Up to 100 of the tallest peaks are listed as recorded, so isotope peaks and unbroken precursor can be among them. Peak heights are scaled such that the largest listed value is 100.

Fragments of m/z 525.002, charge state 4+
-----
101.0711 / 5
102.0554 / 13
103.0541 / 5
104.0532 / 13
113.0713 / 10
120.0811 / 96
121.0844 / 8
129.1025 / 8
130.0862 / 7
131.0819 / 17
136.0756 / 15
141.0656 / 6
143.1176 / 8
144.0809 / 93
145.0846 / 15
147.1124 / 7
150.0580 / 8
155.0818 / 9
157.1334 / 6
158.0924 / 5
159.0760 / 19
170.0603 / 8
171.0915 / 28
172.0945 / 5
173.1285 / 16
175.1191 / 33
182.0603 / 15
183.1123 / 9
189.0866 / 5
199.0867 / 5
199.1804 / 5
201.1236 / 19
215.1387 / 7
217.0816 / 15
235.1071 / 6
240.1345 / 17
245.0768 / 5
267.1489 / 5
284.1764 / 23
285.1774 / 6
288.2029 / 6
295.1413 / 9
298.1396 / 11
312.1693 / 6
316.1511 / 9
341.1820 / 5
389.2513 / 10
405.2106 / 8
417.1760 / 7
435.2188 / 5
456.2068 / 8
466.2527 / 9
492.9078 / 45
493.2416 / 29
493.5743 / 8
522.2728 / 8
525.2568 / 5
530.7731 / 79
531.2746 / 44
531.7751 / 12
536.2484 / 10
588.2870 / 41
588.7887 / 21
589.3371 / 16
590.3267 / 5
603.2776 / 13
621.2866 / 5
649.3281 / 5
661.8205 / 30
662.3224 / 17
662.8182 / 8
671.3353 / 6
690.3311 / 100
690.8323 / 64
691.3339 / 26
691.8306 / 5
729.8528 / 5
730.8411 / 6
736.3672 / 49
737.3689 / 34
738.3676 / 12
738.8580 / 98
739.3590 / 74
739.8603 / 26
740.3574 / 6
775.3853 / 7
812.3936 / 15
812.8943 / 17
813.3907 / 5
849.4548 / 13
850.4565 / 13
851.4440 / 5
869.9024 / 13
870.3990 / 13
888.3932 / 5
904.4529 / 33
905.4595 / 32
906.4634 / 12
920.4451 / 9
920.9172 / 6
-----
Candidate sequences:
1. GTVTDFPGFDERADAETLR, 0.99
Modified residues: none | Formula: C90H137N25O33 | Theoretical neutral mass: 2095.9811 Da | Protein: Annexin A5 (ANXA5, P08758) | Residues: 7-25
Fragment ions: imm E (102.06) | imm F (120.08) | imm F isotope (121.08) | a2 (131.08) | b2-H2O (141.07) | int(PG) (155.08) | y1-NH3 (158.09) | b2 (159.08) | int(TV-CO) (173.13) | y1 (175.12) | int(TV-H2O) (183.11) | int(TD-CO) (189.09) | int(TV) (201.12) | int(TL) (215.14) | int(TD) (217.08) | b3-H2O (240.13) | int(DE) (245.08) | y2 (288.20) | int(VTD-H2O) (298.14) | int(VTD) (316.15) | b4-H2O (341.18) | y3 (389.25) | int(DFPG) (417.18) | b5-H2O (456.21) | y8 2+ (466.25) | y13 3+ (492.91) | y13 3+ isotope (493.24) | y13 3+ 2nd isotope (493.57) | y9 2+ (530.77) | y9 2+ isotope (531.27) | y9 2+ 2nd isotope (531.78) | y10 2+ (588.29) | y10 2+ isotope (588.79) | y5 (589.34) | b6-H2O (603.28) | b6 (621.29) | y11 2+ (661.82) | y11 2+ isotope (662.32) | y11 2+ 2nd isotope (662.82) | y12 2+ (690.33) | y12 2+ isotope (690.83) | y12 2+ 2nd isotope (691.33) | y12 2+ 3rd isotope (691.83) | y13-H2O 2+ (729.85) | y13 2+ (738.86) | y13 2+ isotope (739.36) | y13 2+ 2nd isotope (739.86) | y13 2+ 3rd isotope (740.36) | y14 2+ (812.39) | y14 2+ isotope (812.89) | y14 2+ 2nd isotope (813.39) | y15 2+ (869.90) | y15 2+ isotope (870.40)

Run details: This sample is of Homo sapiens origin. Experimental condition: material: colorectal tissue, microdissected cells (FFPE); clinical group: cancer. Digested with trypsin. Fragmentation: HCD.